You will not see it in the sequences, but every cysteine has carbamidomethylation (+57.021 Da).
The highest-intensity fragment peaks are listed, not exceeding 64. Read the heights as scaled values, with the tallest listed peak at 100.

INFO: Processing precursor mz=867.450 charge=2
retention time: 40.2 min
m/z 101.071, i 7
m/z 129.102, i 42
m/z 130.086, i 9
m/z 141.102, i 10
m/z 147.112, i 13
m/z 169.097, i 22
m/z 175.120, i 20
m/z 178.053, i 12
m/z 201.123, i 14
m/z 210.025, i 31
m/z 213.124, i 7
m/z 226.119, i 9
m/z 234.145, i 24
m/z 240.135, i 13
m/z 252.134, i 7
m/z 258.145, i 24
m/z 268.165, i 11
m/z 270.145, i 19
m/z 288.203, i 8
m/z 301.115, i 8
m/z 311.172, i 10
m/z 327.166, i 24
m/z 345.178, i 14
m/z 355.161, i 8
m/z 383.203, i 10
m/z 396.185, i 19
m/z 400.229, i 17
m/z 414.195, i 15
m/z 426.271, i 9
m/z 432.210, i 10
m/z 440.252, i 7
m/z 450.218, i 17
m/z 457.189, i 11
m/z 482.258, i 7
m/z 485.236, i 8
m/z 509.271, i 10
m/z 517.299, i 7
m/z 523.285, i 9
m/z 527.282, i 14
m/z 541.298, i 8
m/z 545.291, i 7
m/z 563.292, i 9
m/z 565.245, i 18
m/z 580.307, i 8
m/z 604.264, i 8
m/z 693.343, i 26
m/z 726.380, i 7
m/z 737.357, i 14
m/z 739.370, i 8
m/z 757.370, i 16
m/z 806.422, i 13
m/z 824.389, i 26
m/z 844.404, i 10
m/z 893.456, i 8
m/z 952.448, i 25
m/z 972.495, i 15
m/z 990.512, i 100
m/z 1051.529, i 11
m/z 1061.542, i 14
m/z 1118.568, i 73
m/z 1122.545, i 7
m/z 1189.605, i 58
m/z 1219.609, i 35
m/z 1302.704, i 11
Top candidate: SGLSSLAGAPSLKDSESK 99%
Modified residues: none
Molecular formula: C72H124N20O29
Monoisotopic mass: 1732.8843 Da
Intensity explained: 61%
Protein match: Centrosomal protein 43 (CEP43, O95684)
Residues: 291-308
Species: Homo sapiens
Peak labels: {"129.102": "y1-H2O", "130.086": "y1-NH3", "141.102": "internal AP-CO", "147.112": "y1", "169.097": "internal AP", "201.123": "internal LS", "226.119": "internal GAP", "234.145": "y2", "240.135": "b3-H2O", "258.145": "b3", "327.166": "b4-H2O", "345.178": "b4", "414.195": "b5-H2O", "426.271": "internal PSLK", "432.210": "b5", "450.218": "y4", "517.299": "a6", "527.282": "b6-H2O", "541.298": "internal PSLKD", "545.291": "b6", "565.245": "y5", "693.343": "y6", "726.380": "b9-H2O", "806.422": "y7", "893.456": "y8", "972.495": "y9-H2O", "990.512": "y9", "1061.542": "y10", "1118.568": "y11", "1189.605": "y12", "1302.704": "y13"}
Looks chimeric with: VSTGPGPADQKTEIPAVQSSSYPQR (3+), giving y1 175.120, y3 400.229, y4 563.292, y6 737.357, y7 824.389, y8 952.448, y10 1122.545, y11 1219.609

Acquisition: Sample source (organism): Homo sapiens. Conditions of this sample: material: purified centrosomes; extract: centrosome fraction; method: nanoLC-MS/MS, Q Exactive. Peptides were generated by digestion with trypsin. Method used for fragmentation: HCD.